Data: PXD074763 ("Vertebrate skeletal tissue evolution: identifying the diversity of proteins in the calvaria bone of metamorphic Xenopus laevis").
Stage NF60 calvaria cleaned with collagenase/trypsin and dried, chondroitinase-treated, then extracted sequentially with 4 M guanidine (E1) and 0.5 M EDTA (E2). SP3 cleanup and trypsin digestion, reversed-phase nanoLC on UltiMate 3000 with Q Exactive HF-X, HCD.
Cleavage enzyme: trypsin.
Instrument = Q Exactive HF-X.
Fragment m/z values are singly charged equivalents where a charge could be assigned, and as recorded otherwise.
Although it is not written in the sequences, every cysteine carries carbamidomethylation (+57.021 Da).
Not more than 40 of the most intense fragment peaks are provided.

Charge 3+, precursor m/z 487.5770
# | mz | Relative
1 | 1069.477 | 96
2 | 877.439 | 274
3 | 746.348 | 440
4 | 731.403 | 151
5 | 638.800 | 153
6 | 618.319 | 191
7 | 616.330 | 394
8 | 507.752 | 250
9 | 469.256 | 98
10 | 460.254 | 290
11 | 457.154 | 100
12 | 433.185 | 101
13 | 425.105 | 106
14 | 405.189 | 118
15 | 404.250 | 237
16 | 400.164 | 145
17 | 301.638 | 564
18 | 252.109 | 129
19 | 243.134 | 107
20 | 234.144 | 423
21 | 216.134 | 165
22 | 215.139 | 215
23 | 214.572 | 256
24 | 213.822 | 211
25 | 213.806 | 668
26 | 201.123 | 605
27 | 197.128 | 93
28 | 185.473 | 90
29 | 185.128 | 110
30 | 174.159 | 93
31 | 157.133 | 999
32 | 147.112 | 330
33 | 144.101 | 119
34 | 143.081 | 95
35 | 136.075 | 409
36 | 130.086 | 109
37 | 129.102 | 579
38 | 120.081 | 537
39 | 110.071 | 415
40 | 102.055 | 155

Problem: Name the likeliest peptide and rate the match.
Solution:
* ALDFHNFPDGISK 99%

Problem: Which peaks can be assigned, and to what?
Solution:
157.133  a(2)
201.123  IS internal
129.102  y(1)-18
120.081  immonium F
234.144  y(2)
110.071  immonium H
616.330  y(6)
147.112  y(1)
877.439  y(8)
507.752  y(9)^2
404.250  y(4)
216.134  y(2)-18
638.800  y(11)^2
400.164  DFH internal
252.109  HN internal
185.128  b(2)
130.086  y(1)-17

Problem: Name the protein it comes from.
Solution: Collagen alpha-1(V) chain isoform X1 (col5a1.S, A0A8J0TPQ0), residues 43 to 55.